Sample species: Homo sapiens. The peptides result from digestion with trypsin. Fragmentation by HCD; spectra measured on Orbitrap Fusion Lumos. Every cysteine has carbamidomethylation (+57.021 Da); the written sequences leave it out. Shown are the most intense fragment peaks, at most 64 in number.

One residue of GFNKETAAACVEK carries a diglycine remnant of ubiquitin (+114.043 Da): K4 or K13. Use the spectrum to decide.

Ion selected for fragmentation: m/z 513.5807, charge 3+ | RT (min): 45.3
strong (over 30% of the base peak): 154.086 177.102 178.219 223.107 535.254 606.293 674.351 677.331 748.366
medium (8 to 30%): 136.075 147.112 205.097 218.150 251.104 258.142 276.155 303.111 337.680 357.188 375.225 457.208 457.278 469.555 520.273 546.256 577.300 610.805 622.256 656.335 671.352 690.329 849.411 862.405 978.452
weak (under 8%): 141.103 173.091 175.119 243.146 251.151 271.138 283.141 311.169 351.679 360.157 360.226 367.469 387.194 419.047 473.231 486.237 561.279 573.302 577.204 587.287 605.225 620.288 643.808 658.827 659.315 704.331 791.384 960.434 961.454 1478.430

The site that agrees with y4 at 535.254, y5 at 606.293 and y8 at 849.411 is K4 and not K13. K4 carries the modification: GFNK[+114.0429]ETAAACVEK.

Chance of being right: 0.99
Fragment ions:
147.112,y1
173.091,int(TA)
177.102,a2
205.097,b2
258.142,y2-18
276.155,y2
303.111,int(AAC)
357.188,int(NK[+114.0429])
375.225,y3
535.254,y4
561.279,b4
606.293,y5
610.805,y10(2+)
658.827,y11-18(2+)
659.315,y6-18
677.331,y6
690.329,b5
748.366,y7
849.411,y8
862.405,b7
960.434,y9-18
978.452,y9